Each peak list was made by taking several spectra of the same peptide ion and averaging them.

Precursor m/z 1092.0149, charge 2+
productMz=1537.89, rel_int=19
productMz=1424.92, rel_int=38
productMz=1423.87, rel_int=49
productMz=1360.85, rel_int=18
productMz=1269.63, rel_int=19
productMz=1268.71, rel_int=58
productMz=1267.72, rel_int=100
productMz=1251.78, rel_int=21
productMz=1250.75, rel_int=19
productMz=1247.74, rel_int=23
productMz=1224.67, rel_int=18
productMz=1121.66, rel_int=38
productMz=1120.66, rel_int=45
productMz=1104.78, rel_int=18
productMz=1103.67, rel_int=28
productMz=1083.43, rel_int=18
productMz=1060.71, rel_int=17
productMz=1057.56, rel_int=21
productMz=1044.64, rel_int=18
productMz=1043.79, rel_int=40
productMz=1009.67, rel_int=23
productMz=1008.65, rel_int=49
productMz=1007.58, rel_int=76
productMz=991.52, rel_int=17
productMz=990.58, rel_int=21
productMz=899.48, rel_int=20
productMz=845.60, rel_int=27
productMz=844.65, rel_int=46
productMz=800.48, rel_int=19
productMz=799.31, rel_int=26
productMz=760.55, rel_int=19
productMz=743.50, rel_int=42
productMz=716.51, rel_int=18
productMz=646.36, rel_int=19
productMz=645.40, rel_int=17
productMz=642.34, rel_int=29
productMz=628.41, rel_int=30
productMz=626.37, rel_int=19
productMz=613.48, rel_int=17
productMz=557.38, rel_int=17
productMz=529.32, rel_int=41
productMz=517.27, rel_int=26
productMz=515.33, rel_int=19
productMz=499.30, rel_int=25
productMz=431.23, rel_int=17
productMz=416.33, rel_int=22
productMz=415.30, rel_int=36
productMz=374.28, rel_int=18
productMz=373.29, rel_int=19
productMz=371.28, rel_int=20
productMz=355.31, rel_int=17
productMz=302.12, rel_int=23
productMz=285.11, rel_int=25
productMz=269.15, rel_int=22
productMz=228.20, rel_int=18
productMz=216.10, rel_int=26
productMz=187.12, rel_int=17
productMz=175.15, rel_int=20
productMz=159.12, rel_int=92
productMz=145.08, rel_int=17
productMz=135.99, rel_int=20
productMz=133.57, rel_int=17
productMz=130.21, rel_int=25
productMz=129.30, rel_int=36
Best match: SGAWDENGVFIYTTLNHMK
Estimated confidence: 0.99
Other candidates: n/a
Chemical formula: C98H143N25O30S
Backbone bonds with an ion: 13 of 18
Marked peaks: y10 at 1267.72; imm(W) at 159.12; y8 at 1007.58; y10 13C at 1268.71; y8 13C at 1008.65; y12 at 1423.87; y7 at 844.65; y9 at 1120.66; y6 at 743.50; y4 at 529.32; y12 13C at 1424.92; y9 13C at 1121.66; y3 at 415.30; y1-H2O at 129.30; b6-H2O at 628.41; y5 at 642.34; y9-NH3 at 1103.67; y7 13C at 845.60; b8-H2O at 799.31; b5 at 517.27; b3 at 216.10; b5-H2O at 499.30; y8-NH3 at 990.58; b9-NH3 at 899.48; y10-NH3 at 1250.75; y13-H2O++ or b7 at 760.55; b6 at 646.36; y13 at 1537.89; y9-NH3 13C at 1104.78; b2 at 145.08

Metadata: Taxonomy: Zea mays. Fragmentation technique: HCD. Expect fragment mass errors of up to 0.5 m/z.